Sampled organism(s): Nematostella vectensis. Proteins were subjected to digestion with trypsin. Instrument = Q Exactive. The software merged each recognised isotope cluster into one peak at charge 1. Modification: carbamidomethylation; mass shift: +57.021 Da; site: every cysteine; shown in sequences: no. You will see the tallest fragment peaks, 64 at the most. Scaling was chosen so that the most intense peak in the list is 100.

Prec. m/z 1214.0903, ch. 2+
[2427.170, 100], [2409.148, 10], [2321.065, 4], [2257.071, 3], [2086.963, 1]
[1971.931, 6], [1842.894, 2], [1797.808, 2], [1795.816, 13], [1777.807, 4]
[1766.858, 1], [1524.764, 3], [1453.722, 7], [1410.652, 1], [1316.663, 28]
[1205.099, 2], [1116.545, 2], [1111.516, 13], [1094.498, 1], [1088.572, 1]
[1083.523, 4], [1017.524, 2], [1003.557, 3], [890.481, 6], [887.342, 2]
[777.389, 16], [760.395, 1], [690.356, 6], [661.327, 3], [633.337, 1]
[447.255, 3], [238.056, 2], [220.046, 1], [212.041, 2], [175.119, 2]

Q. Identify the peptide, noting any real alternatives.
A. GLGLDENGFAHPMASGLVGQETAR
Reliability: 0.99
Lower-ranked matches: nothing close

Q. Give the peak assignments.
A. {"175.119": "y1", "661.327": "y6", "760.395": "y7", "1017.524": "y10", "1083.523": "a11", "1088.572": "y11", "1094.498": "b11-NH3", "1111.516": "b11", "1316.663": "y13", "1410.652": "b14", "1453.722": "y14", "1524.764": "y15", "1766.858": "b18", "1842.894": "y18", "1971.931": "y19", "2086.963": "y20", "2257.071": "y22", "2427.170": "parent"}